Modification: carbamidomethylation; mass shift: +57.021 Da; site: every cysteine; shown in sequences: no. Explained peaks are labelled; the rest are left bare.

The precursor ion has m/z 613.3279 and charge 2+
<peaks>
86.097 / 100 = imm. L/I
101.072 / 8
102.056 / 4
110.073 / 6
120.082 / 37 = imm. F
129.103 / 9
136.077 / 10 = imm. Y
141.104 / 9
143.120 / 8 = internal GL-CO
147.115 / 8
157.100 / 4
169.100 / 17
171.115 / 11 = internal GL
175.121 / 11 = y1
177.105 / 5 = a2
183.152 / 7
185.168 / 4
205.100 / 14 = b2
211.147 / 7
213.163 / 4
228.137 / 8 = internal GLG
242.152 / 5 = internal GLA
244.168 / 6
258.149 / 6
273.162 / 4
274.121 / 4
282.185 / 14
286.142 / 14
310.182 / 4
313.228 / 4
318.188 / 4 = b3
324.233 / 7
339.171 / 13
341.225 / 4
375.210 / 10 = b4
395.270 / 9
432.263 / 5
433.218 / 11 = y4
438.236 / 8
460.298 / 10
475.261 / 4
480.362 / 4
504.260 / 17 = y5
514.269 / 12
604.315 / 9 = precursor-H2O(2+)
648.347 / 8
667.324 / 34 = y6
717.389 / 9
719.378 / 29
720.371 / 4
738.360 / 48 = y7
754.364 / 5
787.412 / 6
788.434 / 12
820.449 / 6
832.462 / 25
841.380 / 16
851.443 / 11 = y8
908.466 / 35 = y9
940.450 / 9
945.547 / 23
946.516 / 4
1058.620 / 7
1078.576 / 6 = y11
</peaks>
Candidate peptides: {"FGLGLAYAGSNR": "very high, 99%"}
Mods: none | Elemental formula: C55H84N16O16 | Backbone bonds with an ion: 9 of 11 | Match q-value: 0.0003 | Source protein: 26S proteasome non-ATPase regulatory subunit 2 (PSMD2, Q13200) | Protein's organism: Homo sapiens | Measured neutral mass: 1224.641 Da | Cleavage: one end was not made by the enzyme

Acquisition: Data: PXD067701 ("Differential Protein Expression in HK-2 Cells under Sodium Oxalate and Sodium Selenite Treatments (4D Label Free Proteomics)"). The sample derives from Homo sapiens. Experimental condition: strain: HK-2; material: cells. Peptides were generated by digestion with trypsin. MS instrument: Q Exactive | fragmentation: HCD.